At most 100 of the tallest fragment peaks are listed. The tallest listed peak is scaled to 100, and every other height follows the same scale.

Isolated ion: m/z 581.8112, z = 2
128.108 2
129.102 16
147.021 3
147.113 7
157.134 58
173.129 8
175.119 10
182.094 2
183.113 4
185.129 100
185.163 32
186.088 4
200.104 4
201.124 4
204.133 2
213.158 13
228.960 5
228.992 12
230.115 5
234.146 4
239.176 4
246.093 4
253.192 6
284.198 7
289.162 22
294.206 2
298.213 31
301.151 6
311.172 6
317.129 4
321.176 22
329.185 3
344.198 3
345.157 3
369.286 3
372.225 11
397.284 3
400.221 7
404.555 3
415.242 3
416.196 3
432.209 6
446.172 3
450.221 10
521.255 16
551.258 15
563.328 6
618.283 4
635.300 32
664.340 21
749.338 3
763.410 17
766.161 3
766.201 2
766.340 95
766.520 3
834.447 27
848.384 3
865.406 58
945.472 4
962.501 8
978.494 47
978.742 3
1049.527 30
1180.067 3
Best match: IALVMNAESSK
Match probability: 99%
Mods: none | Precursor mass error: +1.3 ppm | Intensity explained: 71% | Order not shown by the fragments: none
Interpreted peaks:
129.102: y1-H2O+
147.113: y1+
157.134: a2+
185.129: b2+
185.163: internal LV-CO
186.088: internal NA
213.158: internal LV
234.146: y2+
246.093: internal MN
284.198: internal ALV
298.213: b3+
317.129: internal MNA
321.176: y3+
344.198: internal LVM
345.157: internal VMN
369.286: a4+
397.284: b4+
416.196: internal VMNA
432.209: y4-H2O+
446.172: internal MNAE
450.221: y4+
521.255: y5+
618.283: y6-NH3+
635.300: y6+
766.340: y7+
848.384: y8-NH3+
865.406: y8+
978.494: y9+
1049.527: y10+

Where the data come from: Conditions of this sample: organism: Metallosphaera javensis; material: whole cells; treatment: none (host monoculture). Proteins were proteolysed with trypsin. Instrument used: Orbitrap Exploris 480. Fragmentation used: HCD.